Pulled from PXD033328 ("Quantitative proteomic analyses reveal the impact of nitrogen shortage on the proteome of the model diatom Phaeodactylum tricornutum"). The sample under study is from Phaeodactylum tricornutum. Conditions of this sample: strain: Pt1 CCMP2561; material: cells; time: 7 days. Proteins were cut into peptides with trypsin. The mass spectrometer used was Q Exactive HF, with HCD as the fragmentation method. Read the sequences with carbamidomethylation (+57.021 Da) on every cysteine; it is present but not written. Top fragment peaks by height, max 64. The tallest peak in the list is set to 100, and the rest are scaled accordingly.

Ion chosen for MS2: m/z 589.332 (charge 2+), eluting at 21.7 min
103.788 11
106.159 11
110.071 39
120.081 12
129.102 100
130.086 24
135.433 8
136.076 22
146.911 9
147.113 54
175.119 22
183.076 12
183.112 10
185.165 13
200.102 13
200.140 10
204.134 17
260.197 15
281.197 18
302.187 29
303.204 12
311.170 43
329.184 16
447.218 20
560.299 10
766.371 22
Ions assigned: 147.113: y1 +K, 204.134: y2 +G, 303.204: y3 +V, 766.371: y8, 200.140: b2 +KA, 129.102: y1-H2O, 130.086: y1-NH3, 183.112: b2-NH3, 281.197: b3-H2O, 136.076: immonium Y
Shortlist:
* KAVIAGYGDVGK	90%
PTMs: none
Theoretical neutral mass: 1176.6503 Da
Explained intensity: 51%
Taxon: Phaeodactylum tricornutum
Neutral mass: 1176.649 Da